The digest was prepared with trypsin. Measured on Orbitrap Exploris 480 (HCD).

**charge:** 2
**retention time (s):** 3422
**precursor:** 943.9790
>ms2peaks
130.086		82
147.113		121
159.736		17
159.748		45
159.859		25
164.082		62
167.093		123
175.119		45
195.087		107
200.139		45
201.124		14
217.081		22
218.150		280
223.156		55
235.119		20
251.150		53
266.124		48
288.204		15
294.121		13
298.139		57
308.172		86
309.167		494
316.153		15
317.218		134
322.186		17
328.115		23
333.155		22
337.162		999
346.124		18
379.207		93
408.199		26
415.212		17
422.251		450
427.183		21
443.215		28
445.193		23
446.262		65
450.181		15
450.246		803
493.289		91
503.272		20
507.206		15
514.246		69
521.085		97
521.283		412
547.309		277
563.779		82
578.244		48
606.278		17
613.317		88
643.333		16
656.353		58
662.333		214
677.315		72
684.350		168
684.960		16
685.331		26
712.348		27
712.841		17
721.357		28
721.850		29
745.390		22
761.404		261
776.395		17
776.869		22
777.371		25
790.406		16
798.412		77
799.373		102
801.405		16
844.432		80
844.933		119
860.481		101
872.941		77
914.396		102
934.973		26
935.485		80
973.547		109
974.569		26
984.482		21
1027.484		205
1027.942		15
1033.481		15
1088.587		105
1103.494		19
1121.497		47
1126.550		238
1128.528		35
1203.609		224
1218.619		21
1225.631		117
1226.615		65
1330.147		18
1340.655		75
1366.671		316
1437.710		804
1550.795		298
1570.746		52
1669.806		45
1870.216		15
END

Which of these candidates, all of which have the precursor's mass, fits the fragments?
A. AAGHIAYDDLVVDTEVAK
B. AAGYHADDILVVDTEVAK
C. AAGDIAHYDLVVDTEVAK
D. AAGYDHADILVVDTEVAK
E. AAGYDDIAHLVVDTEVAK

A

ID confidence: high
Assignments:
y1 147.11
y2 218.15
y3 317.22
y4 446.26
y5 547.31
y6 662.33
y7 761.40
y8 860.48
y9 973.55
y10 1088.59
y11 1203.61
y12 1366.67
y13 1437.71
y14 1550.80
y15++ 844.43
y16++ 872.94
b4 337.16
b5 450.25
b6 521.28
b7 684.35
b8 799.37
b9 914.40
b10 1027.48
b10++ 514.25
b11 1126.55
b11++ 563.78
b12 1225.63
b12++ 613.32
b13 1340.66
b14++ 721.36
b15 1570.75
b16 1669.81
y1-NH3 130.09
y2-H2O 200.14
y2-NH3 201.12
b6-H2O 503.27
b14-H2O++ 712.35
b15-H2O++ 776.87
a4 309.17
a5 422.25
a6 493.29
a7 656.35
p-H2O++ 934.97
int. GH-CO 167.09
int. GH 195.09
int. DT 217.08
int. HI-CO 223.16
int. HI 251.15
int. AGH 266.12
int. VDT-H2O 298.14
int. GHI 308.17
int. VDT 316.15
int. HIA 322.19
int. DTE-H2O 328.12
int. DTE 346.12
int. AGHI 379.21
int. DDLV 443.22
int. VDTE 445.19
int. YDDL 507.21
b15-H2O++ isotope 777.37
y15++ isotope 844.93